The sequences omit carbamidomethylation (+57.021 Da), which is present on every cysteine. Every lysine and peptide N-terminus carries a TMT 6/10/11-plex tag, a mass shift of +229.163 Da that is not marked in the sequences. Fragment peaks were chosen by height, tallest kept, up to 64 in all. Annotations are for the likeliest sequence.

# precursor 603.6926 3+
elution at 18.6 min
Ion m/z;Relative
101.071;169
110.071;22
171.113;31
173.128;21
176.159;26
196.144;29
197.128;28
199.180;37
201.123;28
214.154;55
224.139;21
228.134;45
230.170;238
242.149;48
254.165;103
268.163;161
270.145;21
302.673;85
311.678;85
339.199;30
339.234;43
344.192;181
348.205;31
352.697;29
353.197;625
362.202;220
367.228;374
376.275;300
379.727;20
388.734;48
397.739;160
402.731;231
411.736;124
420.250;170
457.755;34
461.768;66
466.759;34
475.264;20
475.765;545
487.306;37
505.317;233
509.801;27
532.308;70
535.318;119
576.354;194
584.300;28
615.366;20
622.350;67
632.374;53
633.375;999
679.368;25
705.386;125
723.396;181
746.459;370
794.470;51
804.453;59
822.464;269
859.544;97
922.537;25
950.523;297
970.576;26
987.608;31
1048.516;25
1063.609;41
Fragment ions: 376.275 y(1) +K, 505.317 y(2) +E, 576.354 y(3) +A, 633.375 y(4) +G, 746.459 y(5) +L, 859.544 y(6) +I, 987.608 y(7) +Q, 367.228 b(1) +H, 535.318 b(3) +PA, 268.163 b(3)(2+), 622.350 b(4) +S, 311.678 b(4)(2+), 723.396 b(5) +T, 362.202 b(5)(2+), 822.464 b(6) +V, 411.736 b(6)(2+), 950.523 b(7) +Q, 475.765 b(7)(2+), 1063.609 b(8) +I, 532.308 b(8)(2+), 487.306 y(2)-18, 615.366 y(4)-18, 970.576 y(7)-17, 302.673 b(4)-18(2+), 705.386 b(5)-18, 353.197 b(5)-18(2+), 804.453 b(6)-18, 402.731 b(6)-18(2+), 466.759 b(7)-18(2+), 339.234 a(1), 794.470 a(6), 171.113 internal LG, 173.128 internal TV-28, 201.123 internal TV, 214.154 internal QI-28, 228.134 internal VQ, 242.149 internal QI, 584.300 internal PASTVQ, 101.071 Imm-Q, 110.071 Imm-H, 230.170 whole tag
Candidate: HPASTVQILGAEK (secure, 99%)
Modified residues: only the fixed ones
Molecular formula: C75[13C]8H139N19[15N]2O23
Calculated mass: 1808.0562 Da
Error: -0.1 ppm
Share of listed intensity explained: 85%
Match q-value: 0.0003
Protein: Nucleolar protein 58 (NOP58, A0A8V1A6A3)
Residues whose order the peaks leave open: P2-A3

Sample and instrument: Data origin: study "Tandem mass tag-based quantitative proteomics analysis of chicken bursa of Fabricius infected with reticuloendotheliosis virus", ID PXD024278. The material is from Gallus gallus. The study examines how reticuloendotheliosis virus infection changes the proteome of the chicken bursa of Fabricius over time. Uninfected control chickens were compared with chickens 7, 14, 21 and 28 days after intraperitoneal infection, three chickens per group, using TMT labelling with all groups pooled in each multiplexed set. Recorded for this sample: strain: specific-pathogen-free chicken; material: bursa of Fabricius; fraction: 5. Protease for the digest: trypsin. The instrument was Q Exactive Plus, and the fragmentation method was HCD.